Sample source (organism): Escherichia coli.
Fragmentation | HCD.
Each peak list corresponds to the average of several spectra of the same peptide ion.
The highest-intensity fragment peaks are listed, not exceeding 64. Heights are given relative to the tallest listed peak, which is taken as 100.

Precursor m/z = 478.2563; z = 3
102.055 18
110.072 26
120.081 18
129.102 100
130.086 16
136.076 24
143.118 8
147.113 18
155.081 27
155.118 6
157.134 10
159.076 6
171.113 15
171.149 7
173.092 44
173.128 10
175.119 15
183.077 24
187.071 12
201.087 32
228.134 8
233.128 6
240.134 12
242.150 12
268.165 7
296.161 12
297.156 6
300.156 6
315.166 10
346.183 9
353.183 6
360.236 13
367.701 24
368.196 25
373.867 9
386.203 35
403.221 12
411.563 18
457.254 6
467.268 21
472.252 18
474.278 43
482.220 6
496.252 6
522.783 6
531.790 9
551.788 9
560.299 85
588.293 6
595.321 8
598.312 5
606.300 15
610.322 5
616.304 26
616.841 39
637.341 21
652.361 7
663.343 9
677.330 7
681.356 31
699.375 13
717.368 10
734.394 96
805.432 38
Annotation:
mz,ion
102.055,a1
129.102,y1-H2O
130.086,y1-NH3
136.076,immonium Y
143.118,internal LG-CO
147.113,y1
159.076,internal GE-CO
171.113,internal LG
173.092,a2
183.077,b2-H2O
187.071,internal GE
201.087,b2
242.150,internal ALG
296.161,b3-H2O
297.156,internal GEK-H2O
300.156,internal LGE
315.166,internal GEK
353.183,b4-H2O
360.236,y3
367.701,y6++
373.867,y10+++
386.203,internal GEKA
403.221,y7++
411.563,y11+++
457.254,y4-NH3
467.268,y8++
472.252,precursor-H2O+++
474.278,y4
482.220,b5-H2O
522.783,y9-H2O++
531.790,y9++
551.788,y10-NH3++
560.299,y10++
588.293,internal PYNGR
610.322,b6-H2O
616.841,y11++
637.341,y5
652.361,y12++
681.356,b7-H2O
717.368,y6-NH3
734.394,y6
805.432,y7
Ranked matches:
1. EALGEKAPYNGRK | 99%
Mods: none
Formula: C62H101N19O20
Theoretical neutral mass: 1431.7470 Da
Bond coverage: 11 of 12